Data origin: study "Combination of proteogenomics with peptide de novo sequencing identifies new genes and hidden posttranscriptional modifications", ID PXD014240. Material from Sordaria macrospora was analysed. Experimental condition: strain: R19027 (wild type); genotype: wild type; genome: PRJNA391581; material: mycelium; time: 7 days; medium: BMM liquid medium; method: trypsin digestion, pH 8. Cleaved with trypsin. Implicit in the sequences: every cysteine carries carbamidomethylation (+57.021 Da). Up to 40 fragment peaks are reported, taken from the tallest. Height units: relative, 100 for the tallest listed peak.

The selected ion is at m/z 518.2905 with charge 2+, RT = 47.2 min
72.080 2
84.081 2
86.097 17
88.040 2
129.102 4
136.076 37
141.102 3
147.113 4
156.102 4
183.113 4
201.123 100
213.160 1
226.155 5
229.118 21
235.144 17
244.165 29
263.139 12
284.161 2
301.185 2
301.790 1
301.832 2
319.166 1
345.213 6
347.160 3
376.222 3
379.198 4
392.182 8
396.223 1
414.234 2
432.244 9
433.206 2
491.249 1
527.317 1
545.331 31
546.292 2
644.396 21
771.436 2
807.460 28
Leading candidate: DIYVISTPK
Confidence in the match: almost certain, 99%
Competing matches: none close
PTMs: none
Monoisotopic mass: 1034.5648 Da
Precursor error: +1.6 ppm
Intensity explained: 92%
Protein: SKI2 protein (SMACR_06856, A0A8S8ZM36)
Location: 488-496
Species: Sordaria macrospora
Order not shown by the fragments: D1-I2
Matched peaks:
72.080 → V immonium
84.081 → K-NH3 immonium
86.097 → L/I immonium
88.040 → a1+
129.102 → y1-H2O+
136.076 → Y immonium
147.113 → y1+
201.123 → a2+
213.160 → VI internal
226.155 → y2-H2O+
229.118 → b2+
235.144 → YV-CO internal
244.165 → y2+
263.139 → YV internal
345.213 → y3+
376.222 → IYV internal
392.182 → b3+
414.234 → y4-H2O+
432.244 → y4+
491.249 → b4+
527.317 → y5-H2O+
545.331 → y5+
644.396 → y6+
807.460 → y7+